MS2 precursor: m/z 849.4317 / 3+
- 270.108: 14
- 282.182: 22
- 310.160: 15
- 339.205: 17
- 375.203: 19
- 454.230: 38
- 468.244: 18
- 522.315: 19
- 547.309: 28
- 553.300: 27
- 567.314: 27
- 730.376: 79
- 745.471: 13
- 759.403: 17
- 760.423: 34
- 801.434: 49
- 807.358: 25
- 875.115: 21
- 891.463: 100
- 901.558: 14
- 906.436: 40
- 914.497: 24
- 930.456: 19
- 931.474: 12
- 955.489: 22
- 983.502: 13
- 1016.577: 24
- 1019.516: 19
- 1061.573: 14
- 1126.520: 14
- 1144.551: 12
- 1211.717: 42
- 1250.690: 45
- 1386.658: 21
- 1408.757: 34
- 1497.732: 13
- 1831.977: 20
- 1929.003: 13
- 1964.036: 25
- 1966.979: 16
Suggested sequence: GVPQIEVTFDVDANGIMNVSALEK
Estimated confidence: tentative
Neutral mass: 2545.273 Da
Explained peaks:
| m/z | ion |
|---|---|
| 547.31 | y5 |
| 760.42 | y7 |
| 891.46 | y8 |
| 1061.57 | y10 |

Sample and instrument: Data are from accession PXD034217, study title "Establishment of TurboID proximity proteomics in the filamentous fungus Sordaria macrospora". This one is from Sordaria macrospora. Experimental condition: material: mycelium; medium: Sordaria Westergaard's medium with 50 nM biotin and 40 mg/L arginine; time: 4 days growth; treatment: biotin boost 10 µM, 30 min; extract: biotin affinity purification (Strep-Tactin). Protease used: trypsin. Mass spectrometer used: Q Exactive HF. The peak lists were processed by MaxQuant, which moves fragments of known charge to their 1+ m/z.